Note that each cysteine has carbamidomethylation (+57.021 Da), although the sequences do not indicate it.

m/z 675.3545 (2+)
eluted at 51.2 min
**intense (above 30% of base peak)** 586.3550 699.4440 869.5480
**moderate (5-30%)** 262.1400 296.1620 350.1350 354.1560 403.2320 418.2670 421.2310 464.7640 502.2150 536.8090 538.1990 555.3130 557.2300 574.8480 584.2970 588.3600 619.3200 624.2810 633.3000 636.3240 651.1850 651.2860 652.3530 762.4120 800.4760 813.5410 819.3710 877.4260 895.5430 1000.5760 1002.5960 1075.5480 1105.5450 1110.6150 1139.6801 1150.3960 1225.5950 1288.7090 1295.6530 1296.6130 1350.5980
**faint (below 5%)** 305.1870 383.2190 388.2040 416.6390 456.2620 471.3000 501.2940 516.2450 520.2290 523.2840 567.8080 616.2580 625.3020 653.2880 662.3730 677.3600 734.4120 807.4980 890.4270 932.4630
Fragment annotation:
305.19 → y3
418.27 → y4
586.36 → y6
699.44 → y7
869.55 → y9
1000.58 → y10
350.14 → b3
538.20 → b5
651.29 → b6
932.46 → b9
471.30 → y5-H2O
ID: SDFMGIIPAITGK - 0.90
Modified residues: none
Calculated monoisotopic mass: 1348.7061 Da
Precursor mass error: -8.6 ppm
Cleavages seen: 7 of 12
Protein: Magnesium chelatase subunit I (SAMN05444388_10792, A0A1M5QNE8)
Species: Flavobacterium johnsoniae
Observed mass: 1348.694 Da
Peptide ends: one end was not made by the enzyme
Order not fixed by the main ion series: S1-F3, P8-A9, T11-K13

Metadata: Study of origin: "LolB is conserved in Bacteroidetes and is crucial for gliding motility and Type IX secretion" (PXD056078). The sample was prepared from Flavobacterium johnsoniae. Protease: trypsin. The measurements were made on timsTOF Pro.